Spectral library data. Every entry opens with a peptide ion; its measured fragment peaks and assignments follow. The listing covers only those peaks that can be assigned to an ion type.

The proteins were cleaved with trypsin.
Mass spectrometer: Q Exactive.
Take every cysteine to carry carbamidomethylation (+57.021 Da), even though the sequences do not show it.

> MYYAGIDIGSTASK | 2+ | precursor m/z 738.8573
[
104.053	10 Imm-M
129.102	16 y1-18
136.076	100 Imm-Y
143.118	5 internal-GI-28
147.113	11 y1
171.113	8 internal-GI
173.092	4 internal-TA
267.116	59 a2
295.111	26 b2
357.175	4 internal-AGID
493.254	6 y5
550.280	13 y6
663.360	9 y7
778.391	7 y8
948.489	8 y10
1019.527	7 y11
]
Match confidence: 0.99

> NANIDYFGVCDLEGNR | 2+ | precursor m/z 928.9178
[
112.087	4 Imm-R-17
120.081	17 Imm-F
133.043	6 Imm-C(cam)
136.076	22 Imm-Y
158.093	28 a2
168.077	4 b2-18
169.061	22 b2-17
175.120	38 y1
186.088	100 b2
200.140	23 internal-NI-28
201.124	6 internal-ID-28
228.134	15 internal-NI
229.118	4 internal-ID
272.136	12 a3
276.065	6 internal-CD
279.099	3 internal-DY
282.118	4 b3-18
283.105	23 b3-17
289.163	3 y2
299.173	3 internal-ANI
300.131	38 b3
311.141	3 internal-YF
343.161	13 internal-NID
346.183	40 y3
385.220	3 a4
389.149	4 internal-CDL
413.216	5 b4
475.223	6 y4
588.311	66 y5
703.338	4 y6
863.366	39 y7
962.431	5 y8
1002.436	3 y9-17
1019.463	100 y9
1166.533	59 y10
1329.589	28 y11
1330.582	35 y11 isotope
1444.629	29 y12
]
Match confidence: 0.99